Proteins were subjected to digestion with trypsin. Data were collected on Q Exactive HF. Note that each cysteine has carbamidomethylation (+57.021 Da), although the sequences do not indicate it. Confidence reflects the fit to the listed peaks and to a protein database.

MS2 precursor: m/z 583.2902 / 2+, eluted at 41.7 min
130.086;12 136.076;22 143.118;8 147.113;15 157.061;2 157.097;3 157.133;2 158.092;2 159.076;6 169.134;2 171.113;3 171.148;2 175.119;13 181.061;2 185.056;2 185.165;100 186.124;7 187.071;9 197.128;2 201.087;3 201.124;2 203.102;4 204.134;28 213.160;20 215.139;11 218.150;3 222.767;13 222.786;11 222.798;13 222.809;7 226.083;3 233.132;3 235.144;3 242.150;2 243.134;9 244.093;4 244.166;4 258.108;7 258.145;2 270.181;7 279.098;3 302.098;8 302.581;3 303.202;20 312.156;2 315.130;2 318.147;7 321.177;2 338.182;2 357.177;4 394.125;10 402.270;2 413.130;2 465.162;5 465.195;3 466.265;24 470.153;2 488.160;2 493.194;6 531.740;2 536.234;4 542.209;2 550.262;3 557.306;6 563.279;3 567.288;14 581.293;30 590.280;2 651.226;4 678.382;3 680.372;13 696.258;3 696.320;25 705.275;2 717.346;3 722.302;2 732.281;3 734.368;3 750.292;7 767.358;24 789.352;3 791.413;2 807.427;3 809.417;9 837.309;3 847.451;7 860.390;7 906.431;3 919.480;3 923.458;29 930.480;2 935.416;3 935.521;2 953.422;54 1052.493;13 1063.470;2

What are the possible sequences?
LVGEAN(deam)DYVGK
Reliability: 99%
Not ruled out: none in contention

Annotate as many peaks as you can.
y_1-NH3 (130.086) | immonium Y (136.076) | y_1 (147.113) | int VG (157.097) | int GE-CO (159.076) | a_2 (185.165) | y_2-H2O (186.124) | int GE (187.071) | int EA (201.087) | y_2 (204.134) | b_2 (213.160) | int GEA (258.108) | b_3 (270.181) | int DY (279.098) | int AN(deam)D (302.098) | y_3 (303.202) | int VGEA (357.177) | int N(deam)DY (394.125) | int AN(deam)DY (465.162) | y_4 (466.265) | int N(deam)DYV (493.194) | y_5-H2O (563.279) | y_5 (581.293) | y_6 (696.320) | y_7 (767.358) | y_9-H2O (935.416) | y_9 (953.422) | y_10 (1052.493)

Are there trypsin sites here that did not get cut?
Missed cleavages: none.

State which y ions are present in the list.
y1, y2, y3, y4, y5, y6, y7, y9 and y10.

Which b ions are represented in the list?
b2 and b3.